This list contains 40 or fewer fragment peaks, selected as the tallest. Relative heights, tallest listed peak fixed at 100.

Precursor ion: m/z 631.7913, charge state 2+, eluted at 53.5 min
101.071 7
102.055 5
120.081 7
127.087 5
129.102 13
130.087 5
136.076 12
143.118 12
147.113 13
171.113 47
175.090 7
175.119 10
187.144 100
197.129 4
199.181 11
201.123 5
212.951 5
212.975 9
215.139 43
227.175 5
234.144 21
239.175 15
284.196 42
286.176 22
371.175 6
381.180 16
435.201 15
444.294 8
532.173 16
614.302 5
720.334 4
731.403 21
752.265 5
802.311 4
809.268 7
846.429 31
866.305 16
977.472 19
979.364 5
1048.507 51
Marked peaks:
- 147.113: y1+ +K
- 234.144: y2+ +S
- 381.180: y3+ +M(+15.99)
- 532.173: y4+ +C(+47.98)
- 752.265: y6+ +GY
- 809.268: y7+ +G
- 866.305: y8+ +G
- 171.113: b2+ +VA
- 284.196: b3+ +L
- 731.403: b8+
- 129.102: y1-H2O+
- 130.087: y1-NH3+
- 143.118: a2+
- 136.076: imm Y
Plausible peptides:
#1 VALLGGGYC(+47.98)M(+15.99)SK	probable
Elemental formula: C52H87N13O19S2
Monoisotopic mass: 1261.5683 Da
Intensity explained: 37%
Bonds covered: 9 of 11
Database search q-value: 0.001
Protein: Retinol dehydrogenase 16 (all-trans) (RDH16, A0A3Q1N166)
Precursor neutral mass: 1261.568 Da
Residues whose order the peaks leave open: V1-A2, G7-Y8

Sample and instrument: The sample was obtained from Bos taurus. Conditions of this sample: strain: German Holstein; material: kidney cortex and medulla; medium: total mixed ration, 15% crude protein. Peptides were produced with trypsin as the protease. Instrument of acquisition: Q Exactive HF.